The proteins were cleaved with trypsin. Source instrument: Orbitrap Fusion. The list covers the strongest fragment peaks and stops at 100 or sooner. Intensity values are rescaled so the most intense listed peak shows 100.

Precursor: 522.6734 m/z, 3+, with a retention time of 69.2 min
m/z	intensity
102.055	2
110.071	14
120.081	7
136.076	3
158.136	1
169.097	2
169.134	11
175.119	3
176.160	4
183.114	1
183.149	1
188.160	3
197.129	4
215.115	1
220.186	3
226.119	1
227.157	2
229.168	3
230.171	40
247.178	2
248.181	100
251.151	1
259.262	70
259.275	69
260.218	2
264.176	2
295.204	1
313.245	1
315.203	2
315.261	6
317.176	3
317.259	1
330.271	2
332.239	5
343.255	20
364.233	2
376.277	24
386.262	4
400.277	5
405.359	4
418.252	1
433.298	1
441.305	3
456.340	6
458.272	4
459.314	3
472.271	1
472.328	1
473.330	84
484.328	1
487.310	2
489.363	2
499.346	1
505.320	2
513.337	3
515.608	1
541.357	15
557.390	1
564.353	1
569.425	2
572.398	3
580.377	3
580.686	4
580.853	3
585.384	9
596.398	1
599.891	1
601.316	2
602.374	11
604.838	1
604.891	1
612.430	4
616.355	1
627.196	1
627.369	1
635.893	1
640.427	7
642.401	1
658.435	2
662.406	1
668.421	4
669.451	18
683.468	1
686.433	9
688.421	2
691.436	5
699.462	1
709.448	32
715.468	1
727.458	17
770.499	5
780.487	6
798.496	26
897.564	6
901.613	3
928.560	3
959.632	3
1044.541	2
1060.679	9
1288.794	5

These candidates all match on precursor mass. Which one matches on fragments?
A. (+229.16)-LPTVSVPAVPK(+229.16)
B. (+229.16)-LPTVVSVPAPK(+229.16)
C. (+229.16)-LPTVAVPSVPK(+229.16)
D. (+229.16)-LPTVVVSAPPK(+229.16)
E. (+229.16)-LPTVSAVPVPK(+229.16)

E, sequence (+229.16)-LPTVSAVPVPK(+229.16).

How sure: near certain, 99%
Annotation: {"y1": 376.277, "y2": 473.330, "y3": 572.398, "y4": 669.451, "y8 2+": 513.337, "b1": 343.255, "b3": 541.357, "b4": 640.427, "b5": 727.458, "b6": 798.496, "b7": 897.564, "b5-H2O": 709.448, "b6-H2O": 780.487, "a1": 315.261, "a4": 612.430, "a5": 699.462, "a6": 770.499, "cleaved tag": 230.171}